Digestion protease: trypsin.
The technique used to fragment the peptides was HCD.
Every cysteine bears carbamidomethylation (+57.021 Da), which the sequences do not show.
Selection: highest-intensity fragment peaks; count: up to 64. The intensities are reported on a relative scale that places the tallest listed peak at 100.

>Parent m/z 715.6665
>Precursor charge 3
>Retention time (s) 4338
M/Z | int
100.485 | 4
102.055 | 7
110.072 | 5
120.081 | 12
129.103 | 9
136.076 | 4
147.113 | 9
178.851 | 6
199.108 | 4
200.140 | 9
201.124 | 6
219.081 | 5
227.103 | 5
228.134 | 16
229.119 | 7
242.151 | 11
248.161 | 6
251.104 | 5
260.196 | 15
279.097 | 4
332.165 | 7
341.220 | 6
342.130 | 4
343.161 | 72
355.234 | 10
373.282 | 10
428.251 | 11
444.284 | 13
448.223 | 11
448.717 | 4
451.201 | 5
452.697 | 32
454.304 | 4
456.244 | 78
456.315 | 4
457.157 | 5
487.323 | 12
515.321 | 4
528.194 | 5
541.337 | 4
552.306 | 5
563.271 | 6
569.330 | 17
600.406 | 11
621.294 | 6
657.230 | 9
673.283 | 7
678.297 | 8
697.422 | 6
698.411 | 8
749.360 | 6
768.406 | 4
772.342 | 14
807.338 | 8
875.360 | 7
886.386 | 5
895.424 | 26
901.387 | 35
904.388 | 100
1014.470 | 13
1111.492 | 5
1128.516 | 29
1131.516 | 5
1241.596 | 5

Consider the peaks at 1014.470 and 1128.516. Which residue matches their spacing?
Between the peaks lies a gap of 114.046, matching asparagine (N), for which the residue mass is 114.043.

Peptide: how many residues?
A total of 19 residues.

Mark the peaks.
- y1 +K, 147.11
- y2 +T, 248.16
- y5 +DAE, 563.27
- y6 +D, 678.30
- y7 +E, 807.34
- y8 +P, 904.39
- y8^2+, 452.70
- y10 +NI, 1131.52
- b6, 673.28
- b7 +V, 772.34
- b8 +E, 901.39
- b8^2+, 451.20
- b9 +I, 1014.47
- b10 +N, 1128.52
- b11 +I, 1241.60
- b11^2+, 621.29
- y1-H2O, 129.10
- y8-H2O, 886.39
- b2-NH3, 227.10
- b3-NH3, 342.13
- b10-NH3, 1111.49
- internal-INI, 341.22
- internal-ENV, 343.16
- internal-NVEI, 456.24
- internal-PEDD, 457.16
- internal-PEDDA, 528.19
- E immonium, 102.06

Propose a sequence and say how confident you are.
KDDAENVEINIPEDDAETK
ID confidence: firm, 99%